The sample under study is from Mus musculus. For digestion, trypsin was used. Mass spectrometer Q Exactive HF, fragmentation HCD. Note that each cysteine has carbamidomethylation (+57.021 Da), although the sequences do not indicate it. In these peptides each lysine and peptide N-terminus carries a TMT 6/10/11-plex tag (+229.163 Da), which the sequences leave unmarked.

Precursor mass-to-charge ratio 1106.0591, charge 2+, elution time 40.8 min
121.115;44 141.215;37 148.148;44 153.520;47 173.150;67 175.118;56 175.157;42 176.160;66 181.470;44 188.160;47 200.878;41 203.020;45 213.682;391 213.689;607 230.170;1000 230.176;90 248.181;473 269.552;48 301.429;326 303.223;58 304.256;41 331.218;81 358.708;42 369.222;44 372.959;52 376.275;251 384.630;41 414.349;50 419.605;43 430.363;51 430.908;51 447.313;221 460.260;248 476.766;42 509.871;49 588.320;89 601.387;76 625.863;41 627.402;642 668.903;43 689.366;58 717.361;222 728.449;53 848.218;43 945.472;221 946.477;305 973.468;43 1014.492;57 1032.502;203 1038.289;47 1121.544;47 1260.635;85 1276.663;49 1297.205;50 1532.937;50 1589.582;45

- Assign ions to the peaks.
  - tag ion, 230.17
- a(1), 303.22
- b(1), 331.22
- y(1), 376.28
- y(2), 447.31
- b(2), 460.26
- b(3), 588.32
- y(4)-CH4SO, 627.40
- a(4), 689.37
- b(4), 717.36
- y(5)-CH4SO, 728.45
- b(6), 945.47
- b(7)-H2O, 1014.49
- b(7), 1032.50

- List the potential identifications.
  {"TEQELDSVQCTPM[+15.9949]AK": "99%"}

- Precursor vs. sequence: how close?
  The m/z should be 1106.0555 in theory, so the error is +3.2 ppm.

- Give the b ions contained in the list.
  b1, b2, b3, b4, b6 and b7.